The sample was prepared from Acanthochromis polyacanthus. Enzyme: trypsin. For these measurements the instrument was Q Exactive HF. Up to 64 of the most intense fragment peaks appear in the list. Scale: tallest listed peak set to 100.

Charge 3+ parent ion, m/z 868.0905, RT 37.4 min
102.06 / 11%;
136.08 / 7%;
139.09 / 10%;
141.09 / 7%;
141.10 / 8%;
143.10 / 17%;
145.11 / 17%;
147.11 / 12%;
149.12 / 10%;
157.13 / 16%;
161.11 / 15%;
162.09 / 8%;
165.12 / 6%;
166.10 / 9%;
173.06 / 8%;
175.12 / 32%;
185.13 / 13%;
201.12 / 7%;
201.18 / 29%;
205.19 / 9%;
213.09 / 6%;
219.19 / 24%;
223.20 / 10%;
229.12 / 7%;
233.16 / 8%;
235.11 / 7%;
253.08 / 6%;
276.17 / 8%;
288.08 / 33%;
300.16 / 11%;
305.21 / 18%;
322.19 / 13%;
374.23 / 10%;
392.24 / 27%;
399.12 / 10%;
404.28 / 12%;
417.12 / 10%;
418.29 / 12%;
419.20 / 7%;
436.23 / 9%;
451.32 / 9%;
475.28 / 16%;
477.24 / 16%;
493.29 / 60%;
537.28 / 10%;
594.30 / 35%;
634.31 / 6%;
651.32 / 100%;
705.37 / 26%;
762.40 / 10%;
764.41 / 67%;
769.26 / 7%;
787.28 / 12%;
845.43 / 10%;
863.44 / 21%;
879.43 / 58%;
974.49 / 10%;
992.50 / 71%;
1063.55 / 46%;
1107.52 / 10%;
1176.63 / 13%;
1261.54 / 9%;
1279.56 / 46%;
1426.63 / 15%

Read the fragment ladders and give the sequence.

A precursor at m/z 868.0905 with charge 3+ means a neutral mass of 2601.250 Da.

y series, read from the C-terminus, beginning at water plus a proton (19.018):
y1 175.12: +156.10 = R
y2 322.19: +147.07 = F
y3 436.23: +114.04 = N
y4 537.28: +101.05 = T
y5 594.30: +57.02 = G
y6 651.32: +57.02 = G
y7 764.41: +113.09 = L/I
y8 879.43: +115.02 = D
y10 1063.55: +184.12 = possibly A + L/I
y11 1176.63: +113.08 = L/I
What remains between the final y ion and the whole peptide (MH+)? 1425.63 = an unresolved gap

b ions: N-terminus first, starting mass one proton (1.007):
b1 392.24: +391.23 = S with the terminal +304.21
b2 493.29: +101.05 = T
b4 705.37: +212.08 = possibly D + P
b5 762.40: +57.03 = G
b6 863.44: +101.04 = T
b8 1107.52: +244.08 = possibly D + E, or M(+15.99) + P
b10 1279.56: +172.04 = possibly D + G
b11 1426.63: +147.07 = F

These singly charged ions give only part of the sequence: [iTRAQ8plex]-ST(212.08 Da)GT(244.08 Da)(172.04 Da)FL(184.12 Da)DLGGTNFR. I and L are not distinguished.

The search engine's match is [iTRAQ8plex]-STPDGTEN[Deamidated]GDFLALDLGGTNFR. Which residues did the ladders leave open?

- PD: calculated 212.080, observed 212.08
- EN[Deamidated]: calculated 244.070, observed 244.08
- GD: calculated 172.048, observed 172.04
- AL: calculated 184.121, observed 184.12
Peptide mass: 2601.250 Da (calculated).

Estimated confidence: 0.98
Matched peaks: immonium E 102.06, internal LA-28 157.13, internal DG 173.06, y1 175.12, internal LA 185.13, internal LD-28 201.12, internal PD 213.09, internal LD 229.12, internal N[Deamidated]GD 288.08, internal ALD 300.16, tag ion 305.21, y2 322.19, b1 392.24, internal EN[Deamidated]GD 417.12, y3-17 419.20, y3 436.23, b2-18 475.28, b2 493.29, y4 537.28, y5 594.30, y6 651.32, b4 705.37, b5 762.40, y7 764.41, b6-18 845.43, b6 863.44, y8 879.43, y10 1063.55, b8 1107.52, y11 1176.63, b10 1279.56, b11 1426.63